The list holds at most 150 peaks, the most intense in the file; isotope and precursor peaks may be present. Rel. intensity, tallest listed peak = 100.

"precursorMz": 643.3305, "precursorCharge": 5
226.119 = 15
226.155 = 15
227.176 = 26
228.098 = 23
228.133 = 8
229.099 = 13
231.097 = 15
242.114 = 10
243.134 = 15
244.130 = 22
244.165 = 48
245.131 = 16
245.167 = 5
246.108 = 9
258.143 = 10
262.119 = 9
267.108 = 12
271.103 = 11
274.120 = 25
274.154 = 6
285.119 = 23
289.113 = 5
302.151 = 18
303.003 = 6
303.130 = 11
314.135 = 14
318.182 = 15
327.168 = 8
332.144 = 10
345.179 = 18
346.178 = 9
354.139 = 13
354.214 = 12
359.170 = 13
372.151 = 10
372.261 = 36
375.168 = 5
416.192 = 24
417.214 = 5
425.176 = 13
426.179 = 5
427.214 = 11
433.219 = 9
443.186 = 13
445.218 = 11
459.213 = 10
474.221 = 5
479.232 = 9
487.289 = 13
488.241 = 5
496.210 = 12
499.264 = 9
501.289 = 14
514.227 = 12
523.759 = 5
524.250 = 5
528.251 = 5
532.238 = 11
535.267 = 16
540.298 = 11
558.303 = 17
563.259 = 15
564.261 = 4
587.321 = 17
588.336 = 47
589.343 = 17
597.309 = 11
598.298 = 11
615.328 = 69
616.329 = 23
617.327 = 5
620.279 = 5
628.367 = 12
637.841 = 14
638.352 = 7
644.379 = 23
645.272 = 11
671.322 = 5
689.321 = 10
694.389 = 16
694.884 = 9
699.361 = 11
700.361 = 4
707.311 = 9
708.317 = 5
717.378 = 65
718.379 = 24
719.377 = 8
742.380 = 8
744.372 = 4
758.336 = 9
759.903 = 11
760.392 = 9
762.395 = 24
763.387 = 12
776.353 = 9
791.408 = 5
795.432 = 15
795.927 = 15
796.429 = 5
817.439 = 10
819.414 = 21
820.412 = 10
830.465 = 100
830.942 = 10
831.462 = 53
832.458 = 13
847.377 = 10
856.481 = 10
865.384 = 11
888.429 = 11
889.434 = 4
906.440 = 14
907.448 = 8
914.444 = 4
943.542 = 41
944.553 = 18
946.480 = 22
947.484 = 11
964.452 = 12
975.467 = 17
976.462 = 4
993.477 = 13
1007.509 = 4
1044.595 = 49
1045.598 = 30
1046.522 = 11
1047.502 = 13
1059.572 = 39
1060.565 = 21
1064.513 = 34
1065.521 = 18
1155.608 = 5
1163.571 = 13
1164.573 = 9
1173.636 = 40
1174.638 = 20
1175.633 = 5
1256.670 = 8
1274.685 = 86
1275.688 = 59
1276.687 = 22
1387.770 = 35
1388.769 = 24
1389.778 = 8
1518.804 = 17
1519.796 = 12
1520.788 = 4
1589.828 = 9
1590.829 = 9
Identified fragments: y2+ (244.165) | y3+ (372.261) | y4+ (487.289) | y5+ (588.336) | y6+ (717.378) | y7+ (830.465) | y8+ (943.542) | y9+ (1044.595) | y10+ (1173.636) | y10++ (587.321) | y11+ (1274.685) | y11++ (637.841) | y12+ (1387.770) | y12++ (694.389) | y13+ (1518.804) | y13++ (759.903) | y14+ (1589.828) | y14++ (795.432) | y15++ (830.942) | b4+ (354.214) | b5+ (501.289) | b6+ (558.303) | b7+ (615.328) | b8+ (762.395) | b9+ (819.414) | b10+ (906.440) | b11+ (993.477) | b12+ (1064.513) | b13+ (1163.571) | y2-H2O+ (226.155) | y6-H2O+ (699.361) | y10-H2O+ (1155.608) | y11-H2O+ (1256.670) | b6-H2O+ (540.298) | b7-H2O+ (597.309) | b7-NH3+ (598.298) | b8-H2O+ (744.372) | b10-H2O+ (888.429) | b10-NH3++ (445.218) | b11-H2O+ (975.467) | b11-H2O++ (488.241) | b12-NH3+ (1047.502) | b12-H2O++ (523.759) | b12-NH3++ (524.250) | internal APG (226.119) | internal II (227.176) | internal SSA-H2O (228.098) | internal TE (231.097) | internal IE (243.134) | internal DK (244.130) | internal MI (245.131) | internal SSA (246.108) | internal SAV (258.143) | internal GFG (262.119) | internal AAM (274.120) | internal SGGS (289.113) | internal PGF (302.151) | internal GSSA (303.130) | internal TET-H2O (314.135) | internal TDK-H2O (327.168) | internal TET (332.144) | internal TDK (345.179) | internal MIT (346.178) | internal PGFG (359.170) | internal TAAM (375.168) | internal PGFGG (416.192) | internal AMIT (417.214) | internal ETDK (474.221) | internal PGFGGF (563.259) | y2+ iso1 (245.167) | internal PGFGGF iso1 (564.261) | y5+ iso1 (589.343) | b7+ iso1 (616.329) | b7+ iso2 (617.327) | y6-H2O+ iso1 (700.361) | y6+ iso1 (718.379) | y6+ iso2 (719.377) | y14++ iso1 (795.927) | y14++ iso2 (796.429) | b9+ iso1 (820.412) | y7+ iso1 (831.462) | y7+ iso2 (832.458) | b10-H2O+ iso1 (889.434) | b10+ iso1 (907.448) | y8+ iso1 (944.553) | b11-H2O+ iso1 (976.462) | y9+ iso1 (1045.598) | b12+ iso1 (1065.521) | b13+ iso1 (1164.573) | y10+ iso1 (1174.638) | y10+ iso2 (1175.633) | y11+ iso1 (1275.688) | y11+ iso2 (1276.687) | y12+ iso1 (1388.769) | y12+ iso2 (1389.778) | y13+ iso1 (1519.796) | y13+ iso2 (1520.788) | y14+ iso1 (1590.829)
Leading candidate: KAPGFGGFGSSAVSGGSTAAMITETIIETDKPK [firm, 99%]
Molecular formula: C140H226N36O48S; Monoisotopic mass: 3211.6071 Da; Error: +2.8 ppm; Bond coverage: 24 of 32; Protein match: Coatomer subunit delta (ARCN1, P48444); Location: 179-211; Precursor neutral mass: 3211.616 Da; Residues the ladder does not order: K1-G4, S14-T18, P32-K33

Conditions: The analysed material came from Homo sapiens. Recorded for this sample: material: cell line; strain: OVCAR5. Enzyme used for proteolysis: trypsin. Fragmentation = HCD.